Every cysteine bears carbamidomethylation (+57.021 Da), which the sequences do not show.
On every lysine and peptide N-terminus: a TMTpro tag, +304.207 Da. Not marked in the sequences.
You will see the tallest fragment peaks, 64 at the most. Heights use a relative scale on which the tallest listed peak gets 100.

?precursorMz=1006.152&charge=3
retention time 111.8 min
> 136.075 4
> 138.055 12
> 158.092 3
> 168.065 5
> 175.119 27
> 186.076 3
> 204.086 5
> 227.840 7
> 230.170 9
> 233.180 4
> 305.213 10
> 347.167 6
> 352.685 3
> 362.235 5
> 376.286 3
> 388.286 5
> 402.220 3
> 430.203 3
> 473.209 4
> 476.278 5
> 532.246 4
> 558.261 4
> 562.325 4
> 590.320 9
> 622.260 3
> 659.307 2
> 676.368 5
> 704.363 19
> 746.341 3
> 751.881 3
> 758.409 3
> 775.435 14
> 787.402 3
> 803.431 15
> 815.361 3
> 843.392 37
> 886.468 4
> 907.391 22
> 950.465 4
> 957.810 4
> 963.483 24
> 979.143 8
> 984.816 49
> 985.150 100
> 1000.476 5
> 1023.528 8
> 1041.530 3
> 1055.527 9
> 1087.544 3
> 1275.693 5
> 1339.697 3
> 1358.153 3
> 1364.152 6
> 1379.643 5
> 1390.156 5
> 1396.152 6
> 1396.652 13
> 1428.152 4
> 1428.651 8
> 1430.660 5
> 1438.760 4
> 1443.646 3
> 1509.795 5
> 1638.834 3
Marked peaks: 175.119: y1 +R, 347.167: y3 +GD, 622.260: y6 +GAM[Oxidation], 907.391: y9 +PST, 1339.697: y10 +K, 751.881: y11++ +Y, 787.402: y12++ +A, 362.235: b1 +G, 476.278: b2 +N, 590.320: b3 +N, 704.363: b4 +N, 803.431: b5 +V, 950.465: b6 +M[Oxidation], 1443.646: b10, 1055.527: b13++ +AYK, 1364.152: b20++, 158.092: y1-NH3, 430.203: y4-CH4SO, 558.261: y6-CH4SO, 659.307: y7-CH4SO, 746.341: y8-CH4SO, 843.392: y9-CH4SO, 1275.693: y10-CH4SO, 1438.760: y11-CH4SO, 1509.795: y12-CH4SO, 1638.834: y13-CH4SO, 886.468: b6-CH4SO, 1087.544: b8-CH4SO, 1379.643: b10-CH4SO, 562.325: a3, 676.368: a4, 775.435: a5, 984.816: parent-CH4SO+++, 1000.476: parent-NH3+++, 136.075: immonium Y, 305.213: intact tag, 985.150: parent-CH4SO+++ isotope
Peptide: GNNNVM[Oxidation]SNYEAYKPSTGAM[Oxidation]GDR
Match confidence: 0.99
Next best: nothing close
Modified residues: oxidation on M6 and oxidation on M19; Molecular formula: C113[13C]14H200N32[15N]4O44S2; Calculated monoisotopic mass: 3015.4312 Da; Matched intensity: 72%; Bond coverage: 14 of 21; Source protein: ATP-dependent RNA helicase DDX42 (DDX42, Q86XP3); Protein positions: 674-695; Measured neutral mass: 3015.434 Da

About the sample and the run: Sample organism: Homo sapiens. Experimental condition: method: TMTpro 18-plex, Orbitrap HCD MS2. Digestion protease: trypsin. Fragmented using HCD.